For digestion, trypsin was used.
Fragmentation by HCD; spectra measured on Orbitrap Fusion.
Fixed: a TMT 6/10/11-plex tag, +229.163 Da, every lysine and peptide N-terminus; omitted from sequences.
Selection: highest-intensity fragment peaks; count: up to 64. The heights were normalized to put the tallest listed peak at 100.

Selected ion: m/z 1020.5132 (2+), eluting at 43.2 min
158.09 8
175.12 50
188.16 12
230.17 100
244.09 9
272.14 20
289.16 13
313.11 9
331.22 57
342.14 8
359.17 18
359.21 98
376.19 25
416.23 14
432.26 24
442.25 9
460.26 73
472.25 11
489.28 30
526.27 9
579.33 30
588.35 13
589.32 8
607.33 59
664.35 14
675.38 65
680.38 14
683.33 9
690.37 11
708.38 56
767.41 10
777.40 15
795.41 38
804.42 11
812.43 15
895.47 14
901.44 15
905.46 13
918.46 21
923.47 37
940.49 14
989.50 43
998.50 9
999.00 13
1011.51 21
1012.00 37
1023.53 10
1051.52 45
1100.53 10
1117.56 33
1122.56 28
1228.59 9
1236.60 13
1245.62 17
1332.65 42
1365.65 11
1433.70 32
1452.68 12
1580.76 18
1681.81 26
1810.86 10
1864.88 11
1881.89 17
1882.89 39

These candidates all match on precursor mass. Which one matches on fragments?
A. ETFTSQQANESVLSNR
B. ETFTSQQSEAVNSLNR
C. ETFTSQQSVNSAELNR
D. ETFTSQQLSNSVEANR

The answer is ETFTSQQANESVLSNR, option A. Match counts for b and y ions: 26 for A, 17 for B, 16 for C and 16 for D.

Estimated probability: 99%
Interpreted peaks: 230.17 [tag ion], 359.21 [b1], 460.26 [b2], 675.38 [y6], 607.33 [b3], 331.22 [a1], 708.38 [b4], 175.12 [y1], 1051.52 [b7], 989.50 [y9], 1332.65 [y12], 795.41 [b5], 923.47 [b6], 1012.00 [p-NH3^2], 1117.56 [y10], 1433.70 [y13], 579.33 [a3], 489.28 [y4], 1122.56 [b8], 1681.81 [y15], 376.19 [y3], 432.26 [a2], 918.46 [y8], 1011.51 [p-H2O^2], 272.14 [y2-NH3], 1580.76 [y14], 359.17 [y3-NH3], 1245.62 [y11], 777.40 [b5-H2O], 901.44 [y8-NH3], 680.38 [a4], 895.47 [a6], 289.16 [y2], 1236.60 [b9], 588.35 [y5], 905.46 [b6-H2O], 1452.68 [b11], 804.42 [y7], 1365.65 [b10], 472.25 [y4-NH3], 690.37 [b4-H2O], 767.41 [a5], 1023.53 [a7], 1100.53 [y10-NH3], 244.09 [internal NE], 442.25 [b2-H2O], 1228.59 [y11-NH3], 158.09 [y1-NH3], 589.32 [b3-H2O]